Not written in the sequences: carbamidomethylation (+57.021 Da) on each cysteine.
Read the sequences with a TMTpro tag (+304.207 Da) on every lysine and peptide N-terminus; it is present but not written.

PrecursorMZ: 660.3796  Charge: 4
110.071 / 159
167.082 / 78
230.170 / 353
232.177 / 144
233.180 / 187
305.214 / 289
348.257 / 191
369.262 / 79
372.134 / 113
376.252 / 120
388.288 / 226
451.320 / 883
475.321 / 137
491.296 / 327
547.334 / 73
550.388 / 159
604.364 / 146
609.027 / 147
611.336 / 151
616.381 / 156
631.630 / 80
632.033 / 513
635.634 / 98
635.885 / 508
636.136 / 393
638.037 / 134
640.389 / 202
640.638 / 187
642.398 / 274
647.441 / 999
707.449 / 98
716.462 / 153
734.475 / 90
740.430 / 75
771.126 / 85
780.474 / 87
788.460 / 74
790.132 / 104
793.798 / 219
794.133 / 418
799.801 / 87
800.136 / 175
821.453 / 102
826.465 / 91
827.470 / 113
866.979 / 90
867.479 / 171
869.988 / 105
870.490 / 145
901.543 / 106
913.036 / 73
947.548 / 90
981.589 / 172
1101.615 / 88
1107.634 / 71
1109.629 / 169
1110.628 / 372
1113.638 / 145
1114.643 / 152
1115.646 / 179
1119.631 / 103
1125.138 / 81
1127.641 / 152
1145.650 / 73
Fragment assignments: intact tag 305.214 | b1^2+ 369.262 | y1 451.320 | b3^2+ 491.296 | b6^3+ 547.334 | y2 550.388 | b8^3+ 609.027 | precursor-H3PO4^4+ 635.885 | precursor-H3PO4^4+ M+1 636.136 | y3 647.441 | b4^2+ 707.449 | y4-H3PO4 716.462 | y9-H3PO4^2+ 780.474 | y6-H3PO4 901.543 | b8^2+ 913.036 | b9-H3PO4^2+ 947.548 | b3 981.589 | y8-H3PO4 1127.641
Proposed sequence: KEDKPEGQS(ph)PVK
Confidence in the match: very high
PTMs: phosphorylation on S9
Elemental formula: C89[13C]28H197N20[15N]8O36P
Theoretical neutral mass: 2637.4885 Da
Precursor mass error: +0.3 ppm
Intensity explained: 40%
Backbone bonds with an ion: 8 of 11
Protein's organism: Homo sapiens
Order taken from the database: E2-D3, P5-E6, G7-Q8

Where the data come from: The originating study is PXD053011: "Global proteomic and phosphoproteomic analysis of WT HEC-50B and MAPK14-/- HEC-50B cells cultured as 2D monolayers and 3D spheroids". Species: Homo sapiens. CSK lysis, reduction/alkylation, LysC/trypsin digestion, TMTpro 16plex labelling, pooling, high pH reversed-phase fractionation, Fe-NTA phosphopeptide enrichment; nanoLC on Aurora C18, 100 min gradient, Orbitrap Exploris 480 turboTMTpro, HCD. The proteins underwent trypsin digestion. MS/MS on Orbitrap Exploris 480, fragmentation by HCD.